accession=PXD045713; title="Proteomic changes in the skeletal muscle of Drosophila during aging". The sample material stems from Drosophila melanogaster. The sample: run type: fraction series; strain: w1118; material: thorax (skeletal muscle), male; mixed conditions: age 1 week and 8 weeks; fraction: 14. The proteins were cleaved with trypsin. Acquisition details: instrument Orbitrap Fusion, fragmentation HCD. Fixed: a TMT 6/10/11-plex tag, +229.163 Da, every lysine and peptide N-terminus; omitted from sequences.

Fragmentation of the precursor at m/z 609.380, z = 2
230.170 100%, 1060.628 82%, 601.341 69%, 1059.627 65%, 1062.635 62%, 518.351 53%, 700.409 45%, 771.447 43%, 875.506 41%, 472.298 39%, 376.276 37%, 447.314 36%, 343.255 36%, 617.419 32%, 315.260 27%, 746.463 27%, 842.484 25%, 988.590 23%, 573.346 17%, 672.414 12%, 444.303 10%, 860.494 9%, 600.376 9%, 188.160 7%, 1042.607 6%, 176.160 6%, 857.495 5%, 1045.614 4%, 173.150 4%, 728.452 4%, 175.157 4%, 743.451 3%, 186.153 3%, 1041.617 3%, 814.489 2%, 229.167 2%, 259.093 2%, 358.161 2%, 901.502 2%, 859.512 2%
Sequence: LEEVAAK
Match confidence: almost certain, 99%
Could also be: none
Mods: only the fixed ones | Chemical formula: C49[13C]8H98N10[15N]2O16 | Calculated mass: 1216.7433 Da | Matched intensity: 71% | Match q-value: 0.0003 | Neutral mass: 1216.745 Da
Annotation: 230.170 -> tag ion | 259.093 -> int EE | 315.260 -> a1 | 343.255 -> b1 | 358.161 -> int EEV | 376.276 -> y1 | 444.303 -> a2 | 447.314 -> y2 | 472.298 -> b2 | 518.351 -> y3 | 573.346 -> a3 | 600.376 -> precursor-H2O^2+ | 601.341 -> b3 | 617.419 -> y4 | 672.414 -> a4 | 700.409 -> b4 | 728.452 -> y5-H2O | 743.451 -> a5 | 746.463 -> y5 | 771.447 -> b5 | 814.489 -> a6 | 842.484 -> b6 | 857.495 -> y6-H2O | 875.506 -> y6